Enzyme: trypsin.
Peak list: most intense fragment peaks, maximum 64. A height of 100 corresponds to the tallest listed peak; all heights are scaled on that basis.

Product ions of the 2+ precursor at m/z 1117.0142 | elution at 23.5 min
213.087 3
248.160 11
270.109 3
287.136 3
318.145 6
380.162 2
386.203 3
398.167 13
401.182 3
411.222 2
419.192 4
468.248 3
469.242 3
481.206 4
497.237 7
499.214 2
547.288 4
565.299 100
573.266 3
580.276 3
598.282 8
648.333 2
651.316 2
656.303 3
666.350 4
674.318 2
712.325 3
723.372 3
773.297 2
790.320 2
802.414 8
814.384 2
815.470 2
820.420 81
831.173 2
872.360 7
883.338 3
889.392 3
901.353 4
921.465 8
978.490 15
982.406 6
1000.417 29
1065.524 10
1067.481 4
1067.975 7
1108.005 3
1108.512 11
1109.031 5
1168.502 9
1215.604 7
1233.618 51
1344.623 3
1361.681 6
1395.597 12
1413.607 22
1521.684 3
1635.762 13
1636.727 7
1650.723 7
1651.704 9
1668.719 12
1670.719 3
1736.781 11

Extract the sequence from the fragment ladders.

The 2+ precursor ion, m/z 1117.0142, has neutral mass 2232.014 Da.

y ions: C-terminus first, starting mass water plus a proton (19.018):
y2 248.160: +229.142 = maybe K + T; order not shown
y3 411.222: +163.062 = Y
y4 468.248: +57.026 = G
y5 565.299: +97.051 = P
y6 666.350: +101.051 = T
y7 723.372: +57.022 = G
y8 820.420: +97.048 = P
y9 921.465: +101.045 = T
y10 978.490: +57.025 = G
y11 1065.524: +87.034 = S
y13 1233.618: +168.094 = maybe A + P; order not shown
y14 1361.681: +128.063 = Q
y(n) 1635.762: +274.081 = maybe C(+57.02) + N; order not shown
Beyond the last y ion, up to the whole peptide (MH+): 597.26 = an open gap

b ladder, read from the N-terminal end, beginning with a proton (1.007):
b(n) 497.237: +496.230 = an open gap
b(n) 598.282: +101.045 = T
b(n) 712.325: +114.043 = possibly N, or G + G
b(n) 872.360: +160.035 = C(+57.02)
b(n) 1000.417: +128.057 = Q
b(n) 1168.502: +168.085 = maybe A + P; order not shown
b(n) 1413.607: +245.105 = an open gap
b(n) 1668.719: +255.112 = an open gap

Together the steps give (496.230 Da)T(114.043 Da)C(+57.02)Q(168.085 Da)SGTPGTPGY(229.142 Da), with each open stretch written as its mass.

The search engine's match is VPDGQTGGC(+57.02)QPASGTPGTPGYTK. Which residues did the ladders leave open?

496.230 Da is VPDGQ, whose residues add up to 496.228.
114.043 Da is GG, whose residues add up to 114.043.
168.085 Da is PA, whose residues add up to 168.090.
229.142 Da is TK, whose residues add up to 229.143.
The peptide's calculated mass is 2232.012 Da.

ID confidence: near certain, 99%
Fragment assignments: 213.087 int(PD), 248.160 y2, 270.109 int(PDG), 287.136 int(GQT), 318.145 int(PGY), 398.167 int(PDGQ), 411.222 y3, 419.192 int(TPGY), 468.248 y4, 469.242 a5, 497.237 b5, 499.214 int(PDGQT), 547.288 y5-H2O, 565.299 y5, 573.266 int(PGTPGY), 580.276 b6-H2O, 598.282 b6, 648.333 y6-H2O, 666.350 y6, 712.325 b8, 723.372 y7, 802.414 y8-H2O, 820.420 y8, 872.360 b9, 921.465 y9, 978.490 y10, 982.406 b10-H2O, 1000.417 b10, 1065.524 y11, 1067.481 y22^2, 1067.975 y22^2 M+1, 1108.005 parent-H2O^2, 1108.512 parent-NH3^2, 1168.502 b12, 1215.604 y13-H2O, 1233.618 y13, 1344.623 y14-NH3, 1361.681 y14, 1395.597 b15-H2O, 1413.607 b15, 1521.684 y15, 1635.762 y17, 1650.723 b18-H2O, 1651.704 b18-NH3, 1668.719 b18, 1736.781 y18